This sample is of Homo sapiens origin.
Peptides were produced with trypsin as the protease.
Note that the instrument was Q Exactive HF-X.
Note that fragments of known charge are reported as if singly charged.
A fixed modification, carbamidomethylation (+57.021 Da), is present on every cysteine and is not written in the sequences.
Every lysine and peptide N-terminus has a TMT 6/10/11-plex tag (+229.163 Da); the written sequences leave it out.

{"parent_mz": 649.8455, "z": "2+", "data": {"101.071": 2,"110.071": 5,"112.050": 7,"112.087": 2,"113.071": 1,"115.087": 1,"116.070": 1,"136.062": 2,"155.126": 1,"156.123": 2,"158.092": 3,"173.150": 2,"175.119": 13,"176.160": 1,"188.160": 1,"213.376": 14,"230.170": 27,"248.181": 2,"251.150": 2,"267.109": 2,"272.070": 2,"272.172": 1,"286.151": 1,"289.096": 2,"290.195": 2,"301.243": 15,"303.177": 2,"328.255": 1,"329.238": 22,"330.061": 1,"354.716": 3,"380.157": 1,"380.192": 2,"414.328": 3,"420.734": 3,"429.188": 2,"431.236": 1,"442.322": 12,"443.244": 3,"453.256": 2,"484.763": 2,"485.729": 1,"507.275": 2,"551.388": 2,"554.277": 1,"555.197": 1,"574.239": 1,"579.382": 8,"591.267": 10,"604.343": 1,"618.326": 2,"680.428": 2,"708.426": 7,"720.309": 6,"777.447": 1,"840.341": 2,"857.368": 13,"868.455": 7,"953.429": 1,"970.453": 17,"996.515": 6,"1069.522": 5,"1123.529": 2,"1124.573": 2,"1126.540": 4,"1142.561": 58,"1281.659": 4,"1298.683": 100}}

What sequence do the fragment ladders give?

At charge 2+, a precursor m/z of 649.8455 gives a neutral mass of 1297.676 Da.

Start at 19.018 (water plus a proton) and follow the y series from the C-terminus:
y1 175.119: +156.101 = R
y2 303.177: +128.058 = Q
y3 431.236: +128.059 = Q
y4 591.267: +160.031 = C(+57.02)
y5 720.309: +129.042 = E
y6 857.368: +137.059 = H
y7 970.453: +113.085 = L/I
Gap between the last y ion and the whole peptide (MH+): 328.23 = V with the terminal +229.16

Start at 1.007 (a proton) and follow the b series from the N-terminus:
b1 329.238: +328.231 = V with the terminal +229.16
b2 442.322: +113.084 = L/I
b3 579.382: +137.060 = H
b4 708.426: +129.044 = E
b5 868.455: +160.029 = C(+57.02)
b6 996.515: +128.060 = Q
b7 1124.573: +128.058 = Q
Going from the last b ion to the whole peptide (MH+ minus water): 156.10 = R

Peptide matched to the spectrum: VIHECQQR, computed mass 1297.676 Da. Caveat: nothing in these steps tells L from I.

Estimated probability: 99%
Peak labels: 175.119 y1, 303.177 y2, 431.236 y3, 591.267 y4, 720.309 y5, 857.368 y6, 429.188 y6(2+), 970.453 y7, 485.729 y7(2+), 329.238 b1, 442.322 b2, 579.382 b3, 708.426 b4, 354.716 b4(2+), 868.455 b5, 996.515 b6, 1124.573 b7, 158.092 y1-17, 286.151 y2-17, 574.239 y4-17, 840.341 y6-17, 953.429 y7-17, 554.277 b7-17(2+), 301.243 a1, 414.328 a2, 551.388 a3, 680.428 a4, 1298.683 precursor, 380.192 IHE internal, 555.197 HECQ internal, 101.071 immonium Q, 110.071 immonium H, 112.087 immonium R-17, 230.170 whole tag